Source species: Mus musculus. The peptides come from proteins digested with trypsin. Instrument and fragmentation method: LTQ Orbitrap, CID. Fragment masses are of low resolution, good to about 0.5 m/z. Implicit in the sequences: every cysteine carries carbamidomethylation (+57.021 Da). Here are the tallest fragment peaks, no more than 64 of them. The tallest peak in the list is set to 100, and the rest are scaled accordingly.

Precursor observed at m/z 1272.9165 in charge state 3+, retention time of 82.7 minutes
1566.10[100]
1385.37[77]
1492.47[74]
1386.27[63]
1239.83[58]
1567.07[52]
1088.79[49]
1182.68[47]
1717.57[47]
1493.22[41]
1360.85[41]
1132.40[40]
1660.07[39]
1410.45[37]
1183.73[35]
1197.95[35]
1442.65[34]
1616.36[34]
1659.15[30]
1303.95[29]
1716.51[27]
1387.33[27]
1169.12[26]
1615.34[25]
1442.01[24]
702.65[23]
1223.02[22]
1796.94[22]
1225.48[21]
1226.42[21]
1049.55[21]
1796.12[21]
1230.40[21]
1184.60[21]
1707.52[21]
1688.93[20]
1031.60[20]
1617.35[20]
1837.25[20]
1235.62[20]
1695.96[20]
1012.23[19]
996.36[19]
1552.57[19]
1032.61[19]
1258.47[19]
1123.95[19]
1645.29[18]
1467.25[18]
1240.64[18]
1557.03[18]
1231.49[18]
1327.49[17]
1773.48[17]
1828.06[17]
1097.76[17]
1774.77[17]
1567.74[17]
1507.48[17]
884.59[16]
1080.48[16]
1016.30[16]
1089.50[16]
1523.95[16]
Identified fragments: y24^2 at 1360.85, y25^2 at 1410.45, y32^3 at 1197.95, y22^2 at 1223.02, y32^2 at 1796.12, b31-H2O^2 at 1688.93, y33^3 at 1235.62, y30^2 at 1695.96, b25^2 at 1327.49, b10 at 1097.76, y27^3 at 1016.30, y27^2 at 1523.95
Top hit: LISLSEQNLVDCSHAQGNQGCN(deam)GGLMDFAFQ(deam)YIK
Match probability: 15%
Alternative assignments: LISLSEQNLVDCSHAQGN(deam)QGCN(deam)GGLMDFAFQYIK, probability 15%; LISLSEQNLVDCSHAQ(deam)GNQGCN(deam)GGLMDFAFQYIK, probability 10%; LISLSEQNLVDCSHAQGNQ(deam)GCN(deam)GGLMDFAFQYIK, probability 5%
These differ only in where the modification sits.
Observed mass: 3815.728 Da